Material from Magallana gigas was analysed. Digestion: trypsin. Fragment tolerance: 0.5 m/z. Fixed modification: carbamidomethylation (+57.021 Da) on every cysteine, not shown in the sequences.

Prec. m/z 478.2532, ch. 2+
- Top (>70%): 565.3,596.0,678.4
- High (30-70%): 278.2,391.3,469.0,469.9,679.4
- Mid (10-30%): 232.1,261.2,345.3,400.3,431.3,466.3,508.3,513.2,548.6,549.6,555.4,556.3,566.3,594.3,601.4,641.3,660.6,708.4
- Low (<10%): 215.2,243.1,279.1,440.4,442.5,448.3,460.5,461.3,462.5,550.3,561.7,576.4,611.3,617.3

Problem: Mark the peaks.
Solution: 232.1 y2 +GR | 345.3 y3 +I | 508.3 y4 +Y | 565.3 y5 +G | 678.4 y6 +L | 278.2 b2 +YN | 391.3 b3 +L | 448.3 b4 +G | 611.3 b5 +Y | 215.2 y2-NH3 | 261.2 b2-NH3 | 431.3 b4-NH3 | 594.3 b5-NH3 | 469.0 precursor-H2O²⁺ | 566.3 y5 isotope | 679.4 y6 isotope

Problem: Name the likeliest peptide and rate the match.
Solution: YNLGYIGR (99%)

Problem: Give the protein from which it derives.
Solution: MACPF domain-containing protein (A0A8W8IH54), residues 98 to 105 (not unique: other genes encoding it, 6).

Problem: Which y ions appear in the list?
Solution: y2, y3, y4, y5 and y6.